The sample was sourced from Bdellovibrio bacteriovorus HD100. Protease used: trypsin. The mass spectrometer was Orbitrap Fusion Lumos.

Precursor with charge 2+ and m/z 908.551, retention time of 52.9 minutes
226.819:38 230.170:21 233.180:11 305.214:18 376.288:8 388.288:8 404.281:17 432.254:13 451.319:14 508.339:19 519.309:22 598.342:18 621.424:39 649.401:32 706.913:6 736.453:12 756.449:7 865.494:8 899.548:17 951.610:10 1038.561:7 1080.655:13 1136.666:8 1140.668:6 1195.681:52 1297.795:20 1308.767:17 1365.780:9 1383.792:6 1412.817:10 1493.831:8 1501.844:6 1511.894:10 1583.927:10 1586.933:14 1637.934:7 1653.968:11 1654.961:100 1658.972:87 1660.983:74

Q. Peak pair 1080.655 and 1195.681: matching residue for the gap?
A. Observed 115.026, residue mass 115.027, matched to aspartate (D).

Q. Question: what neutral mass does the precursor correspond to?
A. By the relation M = (m/z − 1.00728) × 2, M is 1815.087 Da.

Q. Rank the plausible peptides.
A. [TMTpro]-VDK[TMTpro]EDLGK[TMTpro]
Estimated confidence: confident, 99%
Alternatives: none close

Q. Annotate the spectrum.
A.
305.214  tag ion
376.288  a1
404.281  b1
451.319  y1
508.339  y2
519.309  b2
598.342  b5²⁺
621.424  y3
649.401  y6²⁺
706.913  y7²⁺
736.453  y4
865.494  y5
899.548  precursor-H2O²⁺
951.610  b3
1080.655  b4
1195.681  b5
1297.795  y6
1308.767  b6
1365.780  b7
1412.817  y7

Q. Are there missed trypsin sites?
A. 1 (after K3).

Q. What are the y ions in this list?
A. y1, y2, y3, y4, y5, y6 and y7.